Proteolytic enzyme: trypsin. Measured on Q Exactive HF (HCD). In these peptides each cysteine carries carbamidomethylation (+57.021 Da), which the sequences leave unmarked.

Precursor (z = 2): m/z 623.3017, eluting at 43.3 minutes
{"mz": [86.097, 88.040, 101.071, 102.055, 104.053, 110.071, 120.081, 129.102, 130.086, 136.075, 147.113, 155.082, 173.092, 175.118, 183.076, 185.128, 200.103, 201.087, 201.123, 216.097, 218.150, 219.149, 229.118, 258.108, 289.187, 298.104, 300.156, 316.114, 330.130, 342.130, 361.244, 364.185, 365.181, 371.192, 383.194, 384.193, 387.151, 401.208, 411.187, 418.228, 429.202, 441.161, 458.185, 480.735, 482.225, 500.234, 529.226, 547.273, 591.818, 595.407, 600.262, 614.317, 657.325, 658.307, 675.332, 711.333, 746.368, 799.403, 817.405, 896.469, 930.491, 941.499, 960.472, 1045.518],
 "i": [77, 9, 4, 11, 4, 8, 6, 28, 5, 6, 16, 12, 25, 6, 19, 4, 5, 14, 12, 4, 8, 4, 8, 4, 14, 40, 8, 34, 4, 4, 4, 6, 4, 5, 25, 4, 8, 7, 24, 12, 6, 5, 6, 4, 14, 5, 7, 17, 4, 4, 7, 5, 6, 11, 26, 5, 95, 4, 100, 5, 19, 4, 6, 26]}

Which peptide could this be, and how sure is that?
EADLAAQEEAAK
Assignment confidence: 99%

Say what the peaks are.
- y8, 817.405
- y7, 746.368
- imm L/I, 86.097
- b3-H2O, 298.104
- b3, 316.114
- y1-H2O, 129.102
- y6, 675.332
- y10, 1045.518
- a2, 173.092
- b4-H2O, 411.187
- b2-H2O, 183.076
- y9, 930.491
- y5, 547.273
- y1, 147.113
- b2, 201.087
- y3, 289.187
- b5-H2O, 482.225
- y2-NH3, 201.123
- y4, 418.228
- a1, 102.055
- y6-NH3, 658.307
- imm D, 88.040
- DL internal, 229.118
- QEE internal, 387.151
- y2, 218.150
- ADL internal, 300.156
- y4-NH3, 401.208
- b4, 429.202
- y6-H2O, 657.325
- AQEE internal, 458.185
- y1-NH3, 130.086
- ADLA internal, 371.192
- b5, 500.234
- AQ internal, 200.103
- imm Q, 101.071
- y8-H2O, 799.403
- QE internal, 258.108
- LA internal, 185.128
- EEA internal, 330.130

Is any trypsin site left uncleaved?
Zero missed sites.

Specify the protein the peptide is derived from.
Large ribosomal subunit protein uL11m (MRPL11, Q9Y3B7), residues 180 to 191.